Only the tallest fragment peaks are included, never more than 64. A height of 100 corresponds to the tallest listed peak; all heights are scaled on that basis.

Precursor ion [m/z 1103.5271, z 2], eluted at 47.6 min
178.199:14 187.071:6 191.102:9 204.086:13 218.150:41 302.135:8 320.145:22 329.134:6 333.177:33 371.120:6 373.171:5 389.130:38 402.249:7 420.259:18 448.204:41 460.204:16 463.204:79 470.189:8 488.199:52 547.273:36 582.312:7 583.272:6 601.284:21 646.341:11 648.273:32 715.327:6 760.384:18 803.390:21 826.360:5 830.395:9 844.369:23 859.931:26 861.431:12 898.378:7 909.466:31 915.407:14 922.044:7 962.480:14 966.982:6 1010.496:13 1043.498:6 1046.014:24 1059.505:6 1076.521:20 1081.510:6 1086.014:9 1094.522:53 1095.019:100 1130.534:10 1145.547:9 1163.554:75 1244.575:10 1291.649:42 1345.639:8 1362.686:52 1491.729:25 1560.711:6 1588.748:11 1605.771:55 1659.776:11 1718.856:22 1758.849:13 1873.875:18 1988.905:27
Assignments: y2 +AK = 218.15 | y3 +D = 333.18 | y4 +D = 448.20 | y5 +V = 547.27 | y6 +V = 646.34 | y7 +N = 760.38 | y8 +T = 861.43 | y9 +T = 962.48 | y10 +N = 1076.52 | y11 +S = 1163.55 | y12 +K = 1291.65 | y13 +A = 1362.69 | y14 +E = 1491.73 | y15 +N = 1605.77 | y15^2+ = 803.39 | y16 +I = 1718.86 | y16^2+ = 859.93 | y17^2+ +V = 909.47 | y18^2+ +D = 966.98 | y19^2+ +S = 1010.50 | y20^2+ +A = 1046.01 | b2 +DA = 187.07 | b4 +SD = 389.13 | b5 +V = 488.20 | b6 +I = 601.28 | b7 +N = 715.33 | b8 +E = 844.37 | b9 +A = 915.41 | b10 +K = 1043.50 | b11 +S = 1130.53 | b12 +N = 1244.58 | b15 +TTN = 1560.71 | b16 +V = 1659.78 | b16^2+ = 830.40 | b17 +V = 1758.85 | b18 +D = 1873.88 | b19 +D = 1988.91 | y10-17 = 1059.51 | y11-18 = 1145.55 | y15-17 = 1588.75 | b4-18 = 371.12 | b5-18 = 470.19 | b6-18 = 583.27 | b8-18 = 826.36 | b9-17 = 898.38 | a5 = 460.20 | precursor-18^2+ = 1094.52 | precursor-17^2+ = 1095.02 | int SDV = 302.14 | int ASDV = 373.17
Peptide call: DASDVINEAKSNTTNVVDDAK [very strong]
Formula: C89H148N26O39 | Bonds covered: 19 of 20 | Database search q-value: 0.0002 | Precursor neutral mass: 2205.040 Da | Order not shown by the fragments: A20-K21

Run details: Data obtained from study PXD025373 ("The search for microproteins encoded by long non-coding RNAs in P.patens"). The sample comes from Physcomitrium patens. Sample details: material: gametophore; extract: endogenous peptides. The peptides under study were measured in the absence of a protease digestion step. Instrument = Q Exactive HF; fragmentation = HCD.